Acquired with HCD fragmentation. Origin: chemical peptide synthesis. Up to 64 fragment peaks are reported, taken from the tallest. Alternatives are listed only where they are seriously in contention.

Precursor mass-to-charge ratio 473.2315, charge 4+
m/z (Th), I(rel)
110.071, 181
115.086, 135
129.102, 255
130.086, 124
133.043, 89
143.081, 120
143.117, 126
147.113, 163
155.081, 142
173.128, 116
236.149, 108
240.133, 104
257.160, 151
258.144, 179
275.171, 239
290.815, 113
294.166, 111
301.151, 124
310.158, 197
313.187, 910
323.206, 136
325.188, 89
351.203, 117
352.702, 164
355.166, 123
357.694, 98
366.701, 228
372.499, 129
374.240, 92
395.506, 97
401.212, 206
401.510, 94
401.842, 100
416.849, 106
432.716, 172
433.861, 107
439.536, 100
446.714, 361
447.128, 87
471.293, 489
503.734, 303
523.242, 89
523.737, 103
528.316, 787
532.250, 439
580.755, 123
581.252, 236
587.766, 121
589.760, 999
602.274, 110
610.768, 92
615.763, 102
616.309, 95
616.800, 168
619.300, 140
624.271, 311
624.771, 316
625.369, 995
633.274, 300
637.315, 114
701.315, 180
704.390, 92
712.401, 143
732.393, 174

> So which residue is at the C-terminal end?
Lysine (K).

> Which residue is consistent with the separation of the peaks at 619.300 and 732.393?
Delta = 113.093; match: leucine or isoleucine (L/I) (residue mass 113.084).

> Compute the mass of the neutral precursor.
M = (m/z − 1.00728) × 4 = 1888.897 Da.

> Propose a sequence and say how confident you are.
HRTHSLC(cam)NGDSPGPVQK (0.99)

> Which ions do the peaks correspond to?
y1 (147.113) | y2 (275.171) | y3 (374.240) | y4 (471.293) | y4^2 (236.149) | y5 (528.316) | y6 (625.369) | y6^2 (313.187) | y7 (712.401) | b2 (294.166) | b5 (619.300) | b5^2 (310.158) | b6 (732.393) | b6^2 (366.701) | b7^2 (446.714) | b8^2 (503.734) | b9^2 (532.250) | b9^3 (355.166) | b10^2 (589.760) | b11^2 (633.274) | y1-H2O (129.102) | y1-NH3 (130.086) | y2-H2O (257.160) | y2-NH3 (258.144) | b5-NH3 (602.274) | b5-H2O^2 (301.151) | b6-H2O^2 (357.694) | b9-H2O^2 (523.242) | b9-NH3^2 (523.737) | b10-H2O^2 (580.755) | b10-NH3^2 (581.252) | b11-H2O^2 (624.271) | b11-NH3^2 (624.771) | b13-H2O^2 (701.315) | a6 (704.390) | internal PG (155.081) | internal PVQ (325.188) | internal PGPV (351.203) | internal C(cam)NGD (447.128) | imm H (110.071) | imm C(cam) (133.043)